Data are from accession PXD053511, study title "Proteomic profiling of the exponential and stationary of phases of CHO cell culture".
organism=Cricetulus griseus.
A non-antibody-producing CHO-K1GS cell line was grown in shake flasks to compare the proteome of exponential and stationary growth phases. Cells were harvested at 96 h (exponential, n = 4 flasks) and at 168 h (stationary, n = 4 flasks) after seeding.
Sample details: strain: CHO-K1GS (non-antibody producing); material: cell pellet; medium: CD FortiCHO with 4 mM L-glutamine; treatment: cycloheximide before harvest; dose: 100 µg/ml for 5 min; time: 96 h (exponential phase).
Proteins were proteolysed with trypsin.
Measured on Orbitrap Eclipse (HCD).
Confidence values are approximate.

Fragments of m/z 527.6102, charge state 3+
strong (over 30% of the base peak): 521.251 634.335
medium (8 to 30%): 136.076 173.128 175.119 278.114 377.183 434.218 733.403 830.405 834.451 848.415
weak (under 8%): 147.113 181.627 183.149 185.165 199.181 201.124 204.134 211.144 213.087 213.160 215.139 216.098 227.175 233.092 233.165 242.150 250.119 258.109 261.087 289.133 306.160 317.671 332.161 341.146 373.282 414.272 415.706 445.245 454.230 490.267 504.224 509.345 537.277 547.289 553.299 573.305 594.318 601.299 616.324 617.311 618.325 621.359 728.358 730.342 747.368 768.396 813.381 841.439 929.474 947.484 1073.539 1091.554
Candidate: YNVLGAETVLSQMR
Chance of being right: 99%
Modifications: none
Molecular formula: C68H113N19O22S
Precursor error: +3.8 ppm
Explained intensity: 82%
Backbone bonds with an ion: 12 of 13
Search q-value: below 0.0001
Precursor neutral mass: 1579.809 Da
Residues whose order the peaks leave open: Y1-N2
Fragment assignments:
175.12  y1
306.16  y2
434.22  y3
521.25  y4
634.34  y5
317.67  y5++
733.40  y6
834.45  y7
1091.55  y10
278.11  b2
377.18  b3
490.27  b4
547.29  b5
618.33  b6
747.37  b7
848.42  b8
947.48  b9
289.13  y2-NH3
504.22  y4-NH3
616.32  y5-H2O
617.31  y5-NH3
1073.54  y10-H2O
537.28  y10-H2O++
261.09  b2-NH3
601.30  b6-NH3
730.34  b7-NH3
830.41  b8-H2O
929.47  b9-H2O
250.12  a2
173.13  int TV-CO
185.17  int VL-CO
201.12  int TV
213.16  int VL
216.10  int SQ
242.15  int LGA
258.11  int GAE
136.08  immonium Y